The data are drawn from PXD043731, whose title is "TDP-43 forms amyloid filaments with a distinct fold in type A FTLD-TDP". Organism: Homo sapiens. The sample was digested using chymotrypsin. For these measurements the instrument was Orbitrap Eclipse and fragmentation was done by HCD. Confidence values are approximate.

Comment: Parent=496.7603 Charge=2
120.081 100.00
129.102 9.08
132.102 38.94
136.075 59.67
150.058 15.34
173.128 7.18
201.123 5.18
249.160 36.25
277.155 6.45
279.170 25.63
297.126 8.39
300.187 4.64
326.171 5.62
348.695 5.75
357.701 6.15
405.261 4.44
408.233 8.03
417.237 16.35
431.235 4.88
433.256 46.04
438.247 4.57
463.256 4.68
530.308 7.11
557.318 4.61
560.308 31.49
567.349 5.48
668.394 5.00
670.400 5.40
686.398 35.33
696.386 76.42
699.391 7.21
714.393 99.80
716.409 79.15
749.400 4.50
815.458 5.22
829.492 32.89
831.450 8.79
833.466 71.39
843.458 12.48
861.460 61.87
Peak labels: 120.081 imm. F | 150.058 y1 | 297.126 y2 | 326.171 internal PLD | 348.695 b6^2 | 567.349 b5 | 668.394 a6 | 696.386 b6 | 815.458 a7 | 843.458 b7
Call: KPLDIEFM
Confidence in the match: 45%
Lower-ranked matches: anything else [55%]
Neutral mass: 991.506 Da